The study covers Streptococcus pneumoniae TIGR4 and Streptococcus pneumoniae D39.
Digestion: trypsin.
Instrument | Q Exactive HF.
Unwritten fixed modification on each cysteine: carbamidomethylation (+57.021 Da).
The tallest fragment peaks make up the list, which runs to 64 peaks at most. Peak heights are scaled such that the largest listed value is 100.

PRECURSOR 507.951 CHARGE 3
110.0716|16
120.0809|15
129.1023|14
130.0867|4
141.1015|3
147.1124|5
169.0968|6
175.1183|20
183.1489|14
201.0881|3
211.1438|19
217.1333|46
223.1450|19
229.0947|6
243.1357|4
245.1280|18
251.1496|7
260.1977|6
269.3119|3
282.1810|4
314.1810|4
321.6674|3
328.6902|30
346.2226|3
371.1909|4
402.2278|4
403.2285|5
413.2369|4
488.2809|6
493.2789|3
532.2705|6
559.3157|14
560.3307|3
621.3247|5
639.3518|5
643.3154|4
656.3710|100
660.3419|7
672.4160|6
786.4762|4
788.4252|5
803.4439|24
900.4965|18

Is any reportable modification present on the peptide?
No, there is none to report.

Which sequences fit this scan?
HILEQIKQELDR [secure, 99%]

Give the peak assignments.
175.1183 y1, 403.2285 y3, 532.2705 y4, 788.4252 y6, 251.1496 b2, 493.2789 b4, 346.2226 b3-18, 110.0716 imm H
Probably co-isolated: IPFPALAER (2+, m/z 507.29): 211.1438 b2, 488.2809 y4, 559.3157 y5, 656.3710 y6, 803.4439 y7, 900.4965 y8